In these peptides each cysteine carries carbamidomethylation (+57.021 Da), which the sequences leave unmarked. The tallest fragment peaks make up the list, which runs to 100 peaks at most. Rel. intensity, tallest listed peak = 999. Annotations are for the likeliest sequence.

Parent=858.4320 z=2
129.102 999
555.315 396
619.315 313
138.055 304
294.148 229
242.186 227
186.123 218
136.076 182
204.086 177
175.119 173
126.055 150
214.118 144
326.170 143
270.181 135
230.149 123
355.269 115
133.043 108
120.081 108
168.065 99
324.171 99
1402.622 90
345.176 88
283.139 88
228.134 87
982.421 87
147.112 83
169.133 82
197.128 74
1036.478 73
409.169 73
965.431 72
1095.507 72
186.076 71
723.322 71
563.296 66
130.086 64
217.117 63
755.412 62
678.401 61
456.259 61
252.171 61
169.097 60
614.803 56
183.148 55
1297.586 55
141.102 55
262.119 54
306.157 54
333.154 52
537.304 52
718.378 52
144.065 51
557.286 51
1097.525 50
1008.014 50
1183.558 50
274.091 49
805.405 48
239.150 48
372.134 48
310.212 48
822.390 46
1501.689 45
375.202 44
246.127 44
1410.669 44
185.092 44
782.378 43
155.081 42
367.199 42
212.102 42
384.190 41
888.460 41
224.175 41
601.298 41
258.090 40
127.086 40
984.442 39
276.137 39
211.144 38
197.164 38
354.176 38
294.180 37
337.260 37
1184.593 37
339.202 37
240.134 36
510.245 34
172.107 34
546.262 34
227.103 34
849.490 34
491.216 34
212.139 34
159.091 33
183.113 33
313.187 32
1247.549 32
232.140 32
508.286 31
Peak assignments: immonium F at 120.081, y1-18 at 129.102, y1-17 at 130.086, immonium C(cam) at 133.043, immonium Y at 136.076, y1 at 147.112, b2-18 at 224.175, y2-64 at 230.149, b2 at 242.186, y2-18 at 276.137, y2 at 294.148, b3-18 at 337.260, y3-64 at 345.176, b3 at 355.269, y3 at 409.169, y5-64 at 555.315, y5-18 at 601.298, y5 at 619.315, y6-64 at 718.378, y6 at 782.378, y7-64 at 805.405, y8-64 at 965.431, y9-64 at 1036.478, b9 at 1097.525, y10 at 1247.549, y11-64 at 1297.586, y12-64 at 1410.669
ID: IKINFACSYPLDM[Oxidation]K
Estimated confidence: 99%
Modified residues: oxidation on M13 | Elemental formula: C77H122N18O22S2 | Calculated mass: 1714.8423 Da | Precursor mass error: +4.2 ppm | Bonds covered: 8 of 13 | Protein: Uromodulin (UMOD, P07911) | Order not fixed by the main ion series: I1-K2, F5-S8, P10-L11

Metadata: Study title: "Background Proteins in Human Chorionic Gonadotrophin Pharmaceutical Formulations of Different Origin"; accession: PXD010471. The sample was prepared from Homo sapiens. The digest was prepared with trypsin. How were the spectra acquired? On Q Exactive, using HCD.